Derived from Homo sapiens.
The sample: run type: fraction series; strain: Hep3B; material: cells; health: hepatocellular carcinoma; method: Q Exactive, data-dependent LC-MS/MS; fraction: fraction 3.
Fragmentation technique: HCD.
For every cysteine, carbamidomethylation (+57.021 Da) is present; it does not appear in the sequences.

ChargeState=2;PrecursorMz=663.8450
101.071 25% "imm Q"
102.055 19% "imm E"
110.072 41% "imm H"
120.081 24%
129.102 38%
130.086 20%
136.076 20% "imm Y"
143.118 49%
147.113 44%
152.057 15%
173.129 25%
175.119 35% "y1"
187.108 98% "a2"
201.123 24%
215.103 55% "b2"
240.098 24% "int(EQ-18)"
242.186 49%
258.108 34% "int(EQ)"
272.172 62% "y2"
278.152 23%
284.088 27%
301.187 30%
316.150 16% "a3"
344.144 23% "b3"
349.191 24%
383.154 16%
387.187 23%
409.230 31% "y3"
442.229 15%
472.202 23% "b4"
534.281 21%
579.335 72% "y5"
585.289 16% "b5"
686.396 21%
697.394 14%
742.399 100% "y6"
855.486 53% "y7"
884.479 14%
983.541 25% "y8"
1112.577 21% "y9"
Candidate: DVEQLYGLHPR
Posterior probability: 99%
Lower-ranked matches: none found
Theoretical neutral mass: 1325.6728 Da
Mass error: +2.0 ppm
Explained intensity: 61%
Backbone bonds with an ion: 8 of 10
Order not fixed by the main ion series: D1-V2, G7-L8